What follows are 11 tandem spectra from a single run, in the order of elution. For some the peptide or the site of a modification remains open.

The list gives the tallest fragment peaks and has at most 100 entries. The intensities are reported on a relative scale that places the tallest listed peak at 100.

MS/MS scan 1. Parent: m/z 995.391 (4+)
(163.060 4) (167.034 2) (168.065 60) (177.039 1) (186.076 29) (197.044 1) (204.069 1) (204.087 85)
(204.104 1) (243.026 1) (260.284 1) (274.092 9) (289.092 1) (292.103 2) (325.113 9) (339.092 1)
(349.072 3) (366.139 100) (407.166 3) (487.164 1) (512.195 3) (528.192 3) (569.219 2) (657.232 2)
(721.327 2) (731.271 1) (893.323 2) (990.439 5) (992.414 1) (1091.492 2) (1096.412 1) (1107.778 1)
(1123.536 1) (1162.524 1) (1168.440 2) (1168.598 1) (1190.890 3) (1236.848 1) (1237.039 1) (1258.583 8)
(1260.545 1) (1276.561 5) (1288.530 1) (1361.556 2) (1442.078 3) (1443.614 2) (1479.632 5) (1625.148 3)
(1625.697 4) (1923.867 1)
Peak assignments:
* 366.14 = HexHexNAc
* 204.09 = HexNAc
* 168.07 = HexNAc-2H2O
* 186.08 = HexNAc-H2O
* 1479.63 = Y1
* 1276.56 = Y0
* 990.44 = y10
* 1625.70 = Y1+Fuc
* 528.19 = Hex2HexNAc
* 512.20 = HexHexNAcFuc
* 721.33 = y7
* 1091.49 = y11
* 1162.52 = y12
Likeliest peptide: NATPGDTGAGC[+57.0215]QK plus an N-glycan near 2702 Da; its composition is open
Certainty: 0.90

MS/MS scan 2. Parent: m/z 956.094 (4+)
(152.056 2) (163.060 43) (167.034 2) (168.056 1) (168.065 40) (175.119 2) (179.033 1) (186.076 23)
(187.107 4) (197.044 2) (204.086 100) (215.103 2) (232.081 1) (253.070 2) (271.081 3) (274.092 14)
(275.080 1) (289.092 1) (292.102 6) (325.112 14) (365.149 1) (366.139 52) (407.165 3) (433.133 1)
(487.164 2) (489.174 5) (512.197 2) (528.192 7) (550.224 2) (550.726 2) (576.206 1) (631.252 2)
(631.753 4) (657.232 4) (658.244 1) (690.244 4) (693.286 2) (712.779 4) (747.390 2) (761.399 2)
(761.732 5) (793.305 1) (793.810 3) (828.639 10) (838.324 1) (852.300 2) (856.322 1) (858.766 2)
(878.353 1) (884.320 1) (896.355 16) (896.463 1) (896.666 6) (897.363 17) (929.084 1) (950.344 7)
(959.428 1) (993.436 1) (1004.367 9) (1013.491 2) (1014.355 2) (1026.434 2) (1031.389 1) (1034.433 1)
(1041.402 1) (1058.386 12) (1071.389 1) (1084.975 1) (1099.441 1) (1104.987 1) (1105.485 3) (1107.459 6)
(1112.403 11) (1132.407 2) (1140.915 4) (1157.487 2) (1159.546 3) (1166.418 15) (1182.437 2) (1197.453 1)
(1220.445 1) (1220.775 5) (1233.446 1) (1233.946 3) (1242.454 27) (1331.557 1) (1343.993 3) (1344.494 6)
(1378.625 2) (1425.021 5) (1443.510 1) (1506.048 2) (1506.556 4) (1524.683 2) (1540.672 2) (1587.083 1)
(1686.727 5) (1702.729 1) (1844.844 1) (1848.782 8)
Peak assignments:
* 204.09 = HexNAc
* 366.14 = HexHexNAc
* 168.07 = HexNAc-2H2O
* 1242.45 = Y1^2+
* 186.08 = HexNAc-H2O
* 1058.39 = Y5^3+
* 828.64 = Y1^3+
* 1004.37 = Y4^3+
* 528.19 = Hex2HexNAc
* 950.34 = Y3^3+
* 1344.49 = Y2^2+ iso1
* 1425.02 = Y3^2+
* 690.24 = b6
* 1140.92 = Y0^2+
* 187.11 = a2
* 1506.56 = Y4^2+ iso1
* 1343.99 = Y2^2+
* 852.30 = y13-NH3^2+
* 175.12 = y1
* 215.10 = b2
* 512.20 = y11^3+
* 1506.05 = Y4^2+
* 1031.39 = b9
* 1587.08 = Y5^2+
* 1443.51 = b12
* 856.32 = a8
* 884.32 = b8
* 838.32 = y6
Likeliest peptide: DVEC[+57.0215]GEGHFC[+57.0215]HDNQTC[+57.0215]C[+57.0215]R carrying about 1541 Da of N-glycan of unsettled composition
Certainty: 0.90

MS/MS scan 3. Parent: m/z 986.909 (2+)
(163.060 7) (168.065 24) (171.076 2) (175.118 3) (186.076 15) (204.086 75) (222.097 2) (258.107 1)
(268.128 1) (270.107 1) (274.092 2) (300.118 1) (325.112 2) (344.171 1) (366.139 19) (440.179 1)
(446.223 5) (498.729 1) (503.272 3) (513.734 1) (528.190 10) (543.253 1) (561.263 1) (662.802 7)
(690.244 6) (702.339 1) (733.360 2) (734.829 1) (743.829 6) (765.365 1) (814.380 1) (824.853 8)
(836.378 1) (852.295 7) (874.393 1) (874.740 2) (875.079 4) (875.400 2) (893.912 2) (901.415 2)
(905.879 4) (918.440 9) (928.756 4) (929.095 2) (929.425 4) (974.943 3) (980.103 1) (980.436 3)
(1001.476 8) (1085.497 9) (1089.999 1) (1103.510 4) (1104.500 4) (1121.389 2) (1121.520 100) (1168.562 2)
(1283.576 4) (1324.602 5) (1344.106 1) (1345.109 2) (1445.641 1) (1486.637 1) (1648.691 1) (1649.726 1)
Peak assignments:
* 1121.52 = Y1
* 204.09 = HexNAc
* 168.07 = HexNAc-2H2O
* 366.14 = HexHexNAc
* 186.08 = HexNAc-H2O
* 528.19 = Hex2HexNAc
* 918.44 = Y0
* 824.85 = Y4^2+
* 662.80 = Y2^2+
* 743.83 = Y3^2+
* 1324.60 = Y2
* 905.88 = Y5^2+
* 503.27 = y4
* 175.12 = y1
* 733.36 = y6
* 270.11 = b3-NH3
* 561.26 = Y1^2+
* 344.17 = y2-NH3
* 1648.69 = Y4
* 1486.64 = Y3
Likeliest peptide: N[+1054.3700]ATEAAWR
Certainty: 0.90

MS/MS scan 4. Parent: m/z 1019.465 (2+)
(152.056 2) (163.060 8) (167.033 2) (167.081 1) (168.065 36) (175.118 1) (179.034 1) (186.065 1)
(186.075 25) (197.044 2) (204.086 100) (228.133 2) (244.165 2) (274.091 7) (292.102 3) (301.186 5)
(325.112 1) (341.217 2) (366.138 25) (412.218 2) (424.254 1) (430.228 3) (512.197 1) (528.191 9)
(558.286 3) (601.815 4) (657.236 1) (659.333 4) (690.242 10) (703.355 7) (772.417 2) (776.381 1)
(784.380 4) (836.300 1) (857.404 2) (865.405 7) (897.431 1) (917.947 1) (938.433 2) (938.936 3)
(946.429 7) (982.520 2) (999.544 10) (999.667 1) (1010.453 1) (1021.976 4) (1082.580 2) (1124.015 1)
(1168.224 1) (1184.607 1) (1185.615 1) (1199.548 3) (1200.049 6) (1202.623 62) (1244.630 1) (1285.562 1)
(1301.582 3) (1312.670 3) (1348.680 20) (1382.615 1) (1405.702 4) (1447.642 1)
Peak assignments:
* 204.09 = HexNAc
* 1202.62 = Y1
* 168.07 = HexNAc-2H2O
* 186.08 = HexNAc-H2O
* 366.14 = HexHexNAc
* 1348.68 = Y1+Fuc
* 999.54 = Y0
* 528.19 = Hex2HexNAc
* 946.43 = Y5^2+
* 703.36 = Y2^2+
* 865.41 = Y4^2+
* 301.19 = y3
* 601.82 = Y1^2+
* 659.33 = y6
* 1405.70 = Y2
* 784.38 = Y3^2+
* 558.29 = y5
* 430.23 = y4
* 244.17 = y2
* 772.42 = y7
* 412.22 = y4-H2O
* 341.22 = b3
* 228.13 = b2
* 776.38 = Y2+Fuc^2+
* 424.25 = b4-H2O
* 512.20 = HexHexNAcFuc
Likeliest peptide: LNITQEGPK plus an N-glycan near 1038 Da; its composition is open
Certainty: 0.90

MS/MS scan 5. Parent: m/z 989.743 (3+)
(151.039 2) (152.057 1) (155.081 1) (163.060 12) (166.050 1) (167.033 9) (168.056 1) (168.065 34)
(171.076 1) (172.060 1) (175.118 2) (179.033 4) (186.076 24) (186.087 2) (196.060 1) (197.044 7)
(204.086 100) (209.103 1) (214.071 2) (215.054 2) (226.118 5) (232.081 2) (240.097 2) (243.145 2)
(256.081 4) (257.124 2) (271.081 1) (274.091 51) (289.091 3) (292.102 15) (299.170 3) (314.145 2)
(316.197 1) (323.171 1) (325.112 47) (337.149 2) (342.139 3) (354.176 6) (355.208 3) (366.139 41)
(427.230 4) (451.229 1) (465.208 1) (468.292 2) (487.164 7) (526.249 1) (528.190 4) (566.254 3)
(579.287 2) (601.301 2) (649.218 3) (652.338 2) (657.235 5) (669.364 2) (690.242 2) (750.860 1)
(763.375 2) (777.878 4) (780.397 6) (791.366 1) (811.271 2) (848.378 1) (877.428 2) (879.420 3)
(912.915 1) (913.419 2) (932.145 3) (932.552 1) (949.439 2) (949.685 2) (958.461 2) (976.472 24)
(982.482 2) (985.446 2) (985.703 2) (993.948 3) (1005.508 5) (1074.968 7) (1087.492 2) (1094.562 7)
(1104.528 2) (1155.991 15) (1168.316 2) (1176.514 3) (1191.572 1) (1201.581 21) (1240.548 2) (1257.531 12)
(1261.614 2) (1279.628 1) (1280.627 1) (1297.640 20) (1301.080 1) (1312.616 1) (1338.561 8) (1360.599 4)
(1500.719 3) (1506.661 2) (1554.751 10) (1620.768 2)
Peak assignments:
* 204.09 = HexNAc
* 274.09 = NeuAc-H2O
* 366.14 = HexHexNAc
* 168.07 = HexNAc-2H2O
* 186.08 = HexNAc-H2O
* 1297.64 = Y1
* 292.10 = NeuAc
* 1094.56 = Y0
* 657.24 = HexHexNAcNeuAc
* 528.19 = Hex2HexNAc
* 355.21 = y3
* 1500.72 = Y2
* 993.95 = Y5^2+
* 468.29 = y4
* 913.42 = Y4^2+ iso1
* 877.43 = b7
* 337.15 = a3
* 912.92 = Y4^2+
* 209.10 = internal-HA
* 750.86 = Y2^2+
Likeliest peptide: N[+1872.6505]YSYVIHAK
Certainty: 0.90

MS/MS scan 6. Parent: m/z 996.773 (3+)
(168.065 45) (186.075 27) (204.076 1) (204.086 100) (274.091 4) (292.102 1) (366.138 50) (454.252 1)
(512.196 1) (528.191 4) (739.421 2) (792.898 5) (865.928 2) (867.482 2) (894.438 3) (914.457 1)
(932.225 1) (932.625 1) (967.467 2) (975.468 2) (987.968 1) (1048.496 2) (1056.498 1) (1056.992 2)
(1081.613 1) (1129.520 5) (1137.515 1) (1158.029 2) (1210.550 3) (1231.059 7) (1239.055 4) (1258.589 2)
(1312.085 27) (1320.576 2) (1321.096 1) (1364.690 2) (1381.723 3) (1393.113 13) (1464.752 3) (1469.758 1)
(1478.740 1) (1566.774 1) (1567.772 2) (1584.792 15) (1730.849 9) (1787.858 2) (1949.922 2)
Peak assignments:
* 204.09 = HexNAc
* 366.14 = HexHexNAc
* 168.07 = HexNAc-2H2O
* 186.08 = HexNAc-H2O
* 1584.79 = Y1
* 1730.85 = Y1+Fuc
* 792.90 = Y1^2+
* 528.19 = Hex2HexNAc
* 894.44 = Y2^2+
* 1381.72 = Y0
* 975.47 = Y3^2+
* 1048.50 = b10-NH3
* 739.42 = y7
* 1056.99 = Y4^2+ iso1
* 867.48 = y8
* 967.47 = Y2+Fuc^2+
* 865.93 = Y1+Fuc^2+
* 1949.92 = Y3
* 1787.86 = Y2
* 1137.52 = Y5^2+
* 454.25 = y4
* 1081.61 = y10
* 1056.50 = Y4^2+
* 512.20 = HexHexNAcFuc
Likeliest peptide: DNATLQATLHAAR carrying about 1607 Da of N-glycan of unsettled composition
Certainty: 0.90

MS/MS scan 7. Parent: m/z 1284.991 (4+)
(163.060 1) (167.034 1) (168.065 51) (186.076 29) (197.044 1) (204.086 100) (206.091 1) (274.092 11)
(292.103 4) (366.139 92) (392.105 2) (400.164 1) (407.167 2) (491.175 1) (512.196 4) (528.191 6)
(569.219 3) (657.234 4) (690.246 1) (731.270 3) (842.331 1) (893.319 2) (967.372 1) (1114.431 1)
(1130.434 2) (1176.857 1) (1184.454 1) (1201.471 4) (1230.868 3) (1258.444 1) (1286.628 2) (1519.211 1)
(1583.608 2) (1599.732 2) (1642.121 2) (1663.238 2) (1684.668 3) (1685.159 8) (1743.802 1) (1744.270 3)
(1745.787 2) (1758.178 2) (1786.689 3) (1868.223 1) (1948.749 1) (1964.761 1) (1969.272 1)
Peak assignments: nothing assigned
Likeliest peptide: no peptide assigned

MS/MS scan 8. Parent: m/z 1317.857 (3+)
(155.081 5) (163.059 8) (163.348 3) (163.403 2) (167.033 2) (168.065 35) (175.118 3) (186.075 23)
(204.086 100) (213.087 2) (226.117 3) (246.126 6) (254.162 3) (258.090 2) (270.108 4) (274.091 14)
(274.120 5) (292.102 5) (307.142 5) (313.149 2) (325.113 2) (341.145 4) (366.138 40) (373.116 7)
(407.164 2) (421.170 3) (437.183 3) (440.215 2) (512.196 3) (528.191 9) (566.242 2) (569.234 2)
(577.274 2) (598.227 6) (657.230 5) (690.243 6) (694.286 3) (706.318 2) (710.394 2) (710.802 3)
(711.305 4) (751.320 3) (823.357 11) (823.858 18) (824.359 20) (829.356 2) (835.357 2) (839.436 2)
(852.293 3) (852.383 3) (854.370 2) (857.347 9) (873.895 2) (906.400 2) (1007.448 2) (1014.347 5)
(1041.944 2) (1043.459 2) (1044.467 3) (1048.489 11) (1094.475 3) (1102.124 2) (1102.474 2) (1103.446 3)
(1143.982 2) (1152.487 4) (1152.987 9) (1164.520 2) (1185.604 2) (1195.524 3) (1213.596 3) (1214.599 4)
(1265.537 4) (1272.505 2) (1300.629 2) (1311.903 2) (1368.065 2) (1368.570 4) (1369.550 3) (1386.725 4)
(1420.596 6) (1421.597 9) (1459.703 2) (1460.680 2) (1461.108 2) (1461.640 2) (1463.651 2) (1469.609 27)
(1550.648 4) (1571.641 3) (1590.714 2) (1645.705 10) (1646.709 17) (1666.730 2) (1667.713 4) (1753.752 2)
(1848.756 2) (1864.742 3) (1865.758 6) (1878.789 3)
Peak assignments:
* 204.09 = HexNAc
* 366.14 = HexHexNAc
* 168.07 = HexNAc-2H2O
* 1469.61 = Y1^2+
* 186.08 = HexNAc-H2O
* 528.19 = Hex2HexNAc
* 857.35 = b7
* 246.13 = a2
* 155.08 = internal-PG
* 274.12 = b2
* 1368.57 = Y0^2+ iso1
* 175.12 = y1
* 694.29 = b6
* 1878.79 = y17
* 437.18 = b3
* 421.17 = internal-YGEA
* 1195.52 = y10
* 1094.48 = y9
* 1369.55 = b12
* 906.40 = y7
* 835.36 = y6
* 829.36 = a7
* 706.32 = y5
* 1007.45 = y8
* 577.27 = y4
* 1463.65 = y13
* 1368.07 = Y0^2+
* 1272.51 = b11
Likeliest peptide: C[+57.0215]LYGEAYPAC[+57.0215]SPGNTSTAEEELC[+57.0215]R carrying about 1216 Da of N-glycan of unsettled composition
Certainty: 0.90

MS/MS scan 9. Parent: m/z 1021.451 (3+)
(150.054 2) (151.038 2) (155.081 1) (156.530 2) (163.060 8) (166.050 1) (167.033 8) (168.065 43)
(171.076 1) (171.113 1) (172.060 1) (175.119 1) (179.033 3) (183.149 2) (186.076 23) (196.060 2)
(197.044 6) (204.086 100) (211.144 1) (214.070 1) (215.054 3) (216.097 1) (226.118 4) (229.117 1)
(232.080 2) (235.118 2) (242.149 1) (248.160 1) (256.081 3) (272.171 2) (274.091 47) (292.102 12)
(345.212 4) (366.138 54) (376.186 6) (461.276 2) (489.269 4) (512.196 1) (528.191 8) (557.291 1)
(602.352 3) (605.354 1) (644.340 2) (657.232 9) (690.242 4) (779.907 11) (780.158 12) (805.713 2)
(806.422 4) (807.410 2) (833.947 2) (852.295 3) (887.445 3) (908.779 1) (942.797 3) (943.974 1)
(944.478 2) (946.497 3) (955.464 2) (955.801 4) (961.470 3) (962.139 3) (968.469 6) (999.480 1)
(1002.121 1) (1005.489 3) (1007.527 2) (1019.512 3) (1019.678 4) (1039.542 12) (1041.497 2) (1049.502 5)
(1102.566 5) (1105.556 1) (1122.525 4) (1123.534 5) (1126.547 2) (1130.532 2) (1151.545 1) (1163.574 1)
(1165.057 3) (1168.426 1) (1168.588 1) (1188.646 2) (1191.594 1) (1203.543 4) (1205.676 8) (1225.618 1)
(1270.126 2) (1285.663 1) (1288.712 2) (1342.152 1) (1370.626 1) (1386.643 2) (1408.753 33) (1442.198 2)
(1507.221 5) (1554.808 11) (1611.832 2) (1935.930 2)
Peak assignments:
* 204.09 = HexNAc
* 366.14 = HexHexNAc
* 274.09 = NeuAc-H2O
* 168.07 = HexNAc-2H2O
* 1408.75 = Y1
* 186.08 = HexNAc-H2O
* 292.10 = NeuAc
* 1554.81 = Y1+Fuc
* 657.23 = HexHexNAcNeuAc
* 1205.68 = Y0
* 528.19 = Hex2HexNAc
* 376.19 = b3
* 968.47 = Y4^2+
* 1049.50 = Y5^2+
* 489.27 = b4
* 806.42 = Y2^2+
* 887.45 = Y3^2+
* 602.35 = b5
* 1611.83 = Y2
* 1935.93 = Y4
* 461.28 = a4
* 248.16 = y2
* 229.12 = b2
* 512.20 = HexHexNAcFuc
Likeliest peptide: LDFIILN[+1856.6556]ETK
Certainty: 0.90

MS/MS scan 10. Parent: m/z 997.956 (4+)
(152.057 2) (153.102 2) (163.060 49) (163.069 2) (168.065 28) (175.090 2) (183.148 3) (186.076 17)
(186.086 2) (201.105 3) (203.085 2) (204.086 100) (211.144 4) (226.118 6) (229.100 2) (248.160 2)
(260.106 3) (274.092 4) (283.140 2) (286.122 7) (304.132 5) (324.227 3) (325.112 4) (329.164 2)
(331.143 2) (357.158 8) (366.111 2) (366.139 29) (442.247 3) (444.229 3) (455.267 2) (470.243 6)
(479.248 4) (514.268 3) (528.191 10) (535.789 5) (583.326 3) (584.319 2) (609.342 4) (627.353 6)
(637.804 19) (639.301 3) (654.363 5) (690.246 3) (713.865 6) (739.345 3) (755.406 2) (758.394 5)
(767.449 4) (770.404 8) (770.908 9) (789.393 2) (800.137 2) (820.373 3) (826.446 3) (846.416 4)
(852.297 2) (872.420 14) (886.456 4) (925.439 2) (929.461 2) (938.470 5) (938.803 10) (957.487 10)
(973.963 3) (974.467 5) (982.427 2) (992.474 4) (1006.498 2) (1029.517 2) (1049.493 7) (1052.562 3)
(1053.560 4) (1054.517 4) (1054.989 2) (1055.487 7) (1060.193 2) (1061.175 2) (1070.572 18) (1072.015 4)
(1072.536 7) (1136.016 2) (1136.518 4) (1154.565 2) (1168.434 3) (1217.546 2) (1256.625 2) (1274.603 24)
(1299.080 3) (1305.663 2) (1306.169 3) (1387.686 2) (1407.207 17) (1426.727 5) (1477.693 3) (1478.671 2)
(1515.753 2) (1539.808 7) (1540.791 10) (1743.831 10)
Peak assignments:
* 204.09 = HexNAc
* 366.14 = HexHexNAc
* 168.07 = HexNAc-2H2O
* 1070.57 = b10
* 1407.21 = Y1^2+
* 186.08 = HexNAc-H2O
* 957.49 = b9
* 528.19 = Hex2HexNAc
* 938.80 = Y1^3+ iso1
* 357.16 = internal-PMQ
* 1539.81 = b15
* 286.12 = b3-H2O
* 627.35 = b6
* 470.24 = internal-PMGAL
* 226.12 = internal-PQ
* 974.47 = y9
* 758.39 = b7
* 654.36 = internal-PLLMQA
* 304.13 = b3
* 1426.73 = b14
* 938.47 = Y1^3+
* 211.14 = internal-PL
* 846.42 = y8
* 609.34 = b6-H2O
* 886.46 = b8
* 1053.56 = b10-H2O iso1
* 260.11 = internal-MQ
* 1306.17 = Y0^2+ iso1
* 324.23 = internal-PLL
* 1052.56 = b10-H2O
* 444.23 = internal-LMQA
* 183.15 = internal-PL-CO
* 201.11 = internal-PM-CO
* 583.33 = internal-PLLMQ
* 514.27 = b5
* 331.14 = internal-MQA
* 229.10 = internal-PM
* 203.09 = b2
* 789.39 = y7
* 283.14 = internal-PQG
* 175.09 = a2
* 1305.66 = Y0^2+
* 455.27 = internal-PLLM
* 186.09 = internal-QG
* 248.16 = y2
* 1060.19 = Y3^3+
Likeliest peptide: MATPLLMQALPMGALPQGPMQNATK with an N-glycan of about 1378 Da, composition not settled
Certainty: 0.90

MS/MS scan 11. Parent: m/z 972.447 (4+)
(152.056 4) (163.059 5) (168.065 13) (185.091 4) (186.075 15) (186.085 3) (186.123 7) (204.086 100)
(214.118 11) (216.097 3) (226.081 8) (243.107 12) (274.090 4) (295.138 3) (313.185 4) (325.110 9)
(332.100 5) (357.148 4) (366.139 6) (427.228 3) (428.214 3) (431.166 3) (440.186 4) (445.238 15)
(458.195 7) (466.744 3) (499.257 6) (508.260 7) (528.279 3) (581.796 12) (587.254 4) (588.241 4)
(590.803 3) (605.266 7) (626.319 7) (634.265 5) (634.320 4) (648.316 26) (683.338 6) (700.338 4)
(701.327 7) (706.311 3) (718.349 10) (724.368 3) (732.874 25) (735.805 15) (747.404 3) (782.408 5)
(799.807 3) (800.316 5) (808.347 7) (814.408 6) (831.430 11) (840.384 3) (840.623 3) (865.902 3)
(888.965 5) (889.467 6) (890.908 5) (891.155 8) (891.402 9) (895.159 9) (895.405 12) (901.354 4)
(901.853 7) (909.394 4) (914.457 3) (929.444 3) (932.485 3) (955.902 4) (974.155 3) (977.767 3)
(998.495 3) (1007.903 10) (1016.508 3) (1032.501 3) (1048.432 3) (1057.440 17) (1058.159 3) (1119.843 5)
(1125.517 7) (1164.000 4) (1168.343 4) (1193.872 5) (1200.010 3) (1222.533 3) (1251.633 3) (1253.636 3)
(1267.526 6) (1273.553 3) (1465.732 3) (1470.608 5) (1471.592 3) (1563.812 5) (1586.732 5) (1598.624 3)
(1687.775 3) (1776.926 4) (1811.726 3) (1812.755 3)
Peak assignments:
* 204.09 = HexNAc
* 445.24 = y4
* 186.08 = HexNAc-H2O
* 168.07 = HexNAc-2H2O
* 243.11 = b2
* 214.12 = y4-H2O^2+
* 831.43 = b7
* 718.35 = b6
* 891.40 = Y2^4+ iso1
* 891.16 = Y2^4+
* 226.08 = b2-NH3
* 605.27 = b5
* 458.20 = b4
* 701.33 = b6-NH3
* 366.14 = HexHexNAc
* 814.41 = b7-NH3
* 1563.81 = b14
* 332.10 = internal-C[+57.0215]GN
* 440.19 = b4-H2O
* 700.34 = b6-H2O
* 313.19 = internal-NVV
* 587.25 = b5-H2O
* 1776.93 = b16
* 588.24 = b5-NH3
* 357.15 = b3
* 185.09 = internal-PS
* 186.09 = internal-AN
* 840.38 = Y1^4+
* 216.10 = internal-NT
* 932.49 = b8
* 914.46 = b8-H2O
* 428.21 = y4-NH3
* 1251.63 = b11
* 1016.51 = b9-NH3
* 427.23 = y4-H2O
* 431.17 = internal-NVC[+57.0215]G
* 706.31 = y6
Likeliest peptide: NQNTFLLTTFANVVNVC[+57.0215]GNPNMTC[+57.0215]PSNK carrying about 730 Da of N-glycan of unsettled composition, taking the precursor as the M+1 isotope peak
Certainty: 0.90

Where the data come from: Digested with trypsin. Fragmentation = HCD.